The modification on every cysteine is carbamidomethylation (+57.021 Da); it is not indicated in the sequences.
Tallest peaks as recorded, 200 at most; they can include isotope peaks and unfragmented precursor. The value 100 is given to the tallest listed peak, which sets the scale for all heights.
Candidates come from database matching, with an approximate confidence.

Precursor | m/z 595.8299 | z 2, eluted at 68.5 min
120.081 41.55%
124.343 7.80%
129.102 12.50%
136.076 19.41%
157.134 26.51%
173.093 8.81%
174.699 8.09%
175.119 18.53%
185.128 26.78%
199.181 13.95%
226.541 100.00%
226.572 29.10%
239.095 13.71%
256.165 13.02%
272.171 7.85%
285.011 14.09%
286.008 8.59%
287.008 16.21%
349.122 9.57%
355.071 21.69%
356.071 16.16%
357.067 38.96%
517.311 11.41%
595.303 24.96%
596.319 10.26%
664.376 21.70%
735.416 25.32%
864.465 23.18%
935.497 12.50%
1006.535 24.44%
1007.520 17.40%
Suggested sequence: ALAAEAFASALR
Match probability: 99%
Modifications: none
Mass error: -0.2 ppm
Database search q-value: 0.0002
Source protein: CCT-beta (FOMPIDRAFT_1169112, S8EZH2)
Residues whose order the peaks leave open: A1-L2, A8-L11
Ions assigned:
imm. F 120.081
b2 185.128
a2 157.134
y7 735.416
y10 1006.535
y8 864.465
y6 664.376
y1 175.119
b3 256.165
y9 935.497
y5 517.311

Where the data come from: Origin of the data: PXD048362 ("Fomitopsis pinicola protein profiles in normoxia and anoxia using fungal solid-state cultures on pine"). The sample comes from Fomitopsis pinicola. Shotgun proteomics compared the brown-rot fungus Fomitopsis pinicola grown in solid-state culture on pine wood under normoxia (air) and anoxia (nitrogen). The aim was to characterise the molecular changes, including wood-degrading enzymes, induced by each atmosphere. Peptides were produced with trypsin as the protease. For these measurements the instrument was Orbitrap Exploris 480.